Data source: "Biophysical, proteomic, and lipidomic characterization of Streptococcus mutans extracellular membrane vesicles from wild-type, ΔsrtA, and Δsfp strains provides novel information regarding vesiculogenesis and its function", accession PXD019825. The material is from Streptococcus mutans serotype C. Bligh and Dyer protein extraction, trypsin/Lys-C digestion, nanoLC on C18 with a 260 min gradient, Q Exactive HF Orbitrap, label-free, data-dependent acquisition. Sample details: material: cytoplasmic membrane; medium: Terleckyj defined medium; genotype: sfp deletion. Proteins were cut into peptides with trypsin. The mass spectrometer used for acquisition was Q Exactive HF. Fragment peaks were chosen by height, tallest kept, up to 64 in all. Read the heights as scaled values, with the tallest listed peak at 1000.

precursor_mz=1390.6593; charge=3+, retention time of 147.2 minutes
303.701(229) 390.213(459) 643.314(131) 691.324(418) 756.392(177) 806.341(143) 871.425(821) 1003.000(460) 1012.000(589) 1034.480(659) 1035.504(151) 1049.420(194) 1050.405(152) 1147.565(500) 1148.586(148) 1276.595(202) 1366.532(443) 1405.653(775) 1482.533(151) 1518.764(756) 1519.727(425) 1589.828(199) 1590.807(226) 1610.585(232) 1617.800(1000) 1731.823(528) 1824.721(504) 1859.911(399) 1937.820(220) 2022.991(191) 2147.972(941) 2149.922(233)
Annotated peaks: y3 at 390.21 | b6 at 643.31 | y5 at 691.32 | b7 at 756.39 | y6 at 806.34 | b8 at 871.43 | b17-H2O(2+) at 1003.00 | b17(2+) at 1012.00 | b9 at 1034.48 | y8 at 1049.42 | b10 at 1147.57 | b11 at 1276.60 | y11 at 1366.53 | b12 at 1405.65 | b13 at 1518.76 | y13 at 1610.59 | b14 at 1617.80 | b15 at 1731.82 | y15 at 1824.72 | b16 at 1859.91 | y16 at 1937.82 | b17 at 2022.99 | y18 at 2147.97
Best candidate: RSAAEQIDYIEELVNKYPIITIEDAMDENDWDGWK
Match probability: 99%
Chemical formula: C185H277N45O63S; Share of listed intensity explained: 85%; Bond coverage: 20 of 34; Protein match: Enolase (eno, Q8DTS9); Taxon: Streptococcus mutans; Order taken from the database: R1-Q6, P18-I19, T21-I22, E23-D24, A25-D27, E28-N29, W31-D32, G33-K35